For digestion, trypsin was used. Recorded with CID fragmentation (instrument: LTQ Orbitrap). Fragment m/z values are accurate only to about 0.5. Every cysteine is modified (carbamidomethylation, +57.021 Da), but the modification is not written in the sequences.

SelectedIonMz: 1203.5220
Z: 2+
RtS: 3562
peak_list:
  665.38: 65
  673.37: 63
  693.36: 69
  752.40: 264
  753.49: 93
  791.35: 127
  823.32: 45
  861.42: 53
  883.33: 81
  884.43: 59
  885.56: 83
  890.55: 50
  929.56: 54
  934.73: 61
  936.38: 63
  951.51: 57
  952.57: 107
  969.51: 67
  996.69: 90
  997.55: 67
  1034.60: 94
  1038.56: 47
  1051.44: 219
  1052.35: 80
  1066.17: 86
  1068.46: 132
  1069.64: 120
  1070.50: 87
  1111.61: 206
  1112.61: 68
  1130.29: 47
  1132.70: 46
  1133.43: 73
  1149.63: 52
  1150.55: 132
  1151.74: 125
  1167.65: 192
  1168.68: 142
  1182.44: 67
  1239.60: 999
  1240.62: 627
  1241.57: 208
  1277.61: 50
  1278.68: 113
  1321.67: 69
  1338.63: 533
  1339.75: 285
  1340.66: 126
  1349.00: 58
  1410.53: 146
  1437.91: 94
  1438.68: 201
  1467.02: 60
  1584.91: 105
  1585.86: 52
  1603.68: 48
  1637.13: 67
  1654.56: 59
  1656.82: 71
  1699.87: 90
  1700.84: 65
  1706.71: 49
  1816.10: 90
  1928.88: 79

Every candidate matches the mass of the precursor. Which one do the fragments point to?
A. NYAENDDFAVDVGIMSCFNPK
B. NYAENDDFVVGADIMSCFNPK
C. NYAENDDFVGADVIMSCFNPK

Select B (NYAENDDFVVGADIMSCFNPK). Number of matched b and y ions: 11 for A, 17 for B and 13 for C.

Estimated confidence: 0.99
Fragment ions:
665.38: y5
752.40: y6
883.33: y7
996.69: y8
1111.61: y9
1182.44: y10
1239.60: y11
1338.63: y12
1437.91: y13
1584.91: y14
1699.87: y15
1928.88: y17
969.51: b8
1068.46: b9
1167.65: b10
1410.53: b13
1654.56: b15
1321.67: y12-NH3
951.51: b8-H2O
952.57: b8-NH3
1051.44: b9-NH3
1149.63: b10-H2O
1150.55: b10-NH3
1277.61: b12-H2O
1278.68: b12-NH3
753.49: y6 iso1
884.43: y7 iso1
997.55: y8 iso1
1052.35: b9-NH3 iso1
1112.61: y9 iso1
1168.68: b10 iso1
1240.62: y11 iso1
1339.75: y12 iso1
1585.86: y14 iso1
1700.84: y15 iso1